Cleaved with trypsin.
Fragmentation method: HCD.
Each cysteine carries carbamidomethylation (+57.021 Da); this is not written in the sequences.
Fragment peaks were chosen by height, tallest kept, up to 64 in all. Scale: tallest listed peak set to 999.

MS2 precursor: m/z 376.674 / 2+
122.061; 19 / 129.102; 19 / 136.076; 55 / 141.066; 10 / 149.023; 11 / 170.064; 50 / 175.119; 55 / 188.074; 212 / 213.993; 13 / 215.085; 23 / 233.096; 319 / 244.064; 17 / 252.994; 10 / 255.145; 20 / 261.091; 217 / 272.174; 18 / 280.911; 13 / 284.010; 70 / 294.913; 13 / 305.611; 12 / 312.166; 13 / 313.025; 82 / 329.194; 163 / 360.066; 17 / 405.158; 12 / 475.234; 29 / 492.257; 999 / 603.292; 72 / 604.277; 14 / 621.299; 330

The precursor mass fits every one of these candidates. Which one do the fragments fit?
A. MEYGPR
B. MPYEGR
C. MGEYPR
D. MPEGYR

The peptide is MEYGPR (A). The number of matched b and y ions is 6 for A, 2 for B, 3 for C and 2 for D.

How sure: 0.99
Marked peaks: 136.076 [immonium Y], 175.119 [y1], 233.096 [a2], 255.145 [y2-NH3], 261.091 [b2], 272.174 [y2], 312.166 [y3-NH3], 329.194 [y3], 475.234 [y4-NH3], 492.257 [y4], 603.292 [y5-H2O], 604.277 [y5-NH3], 621.299 [y5]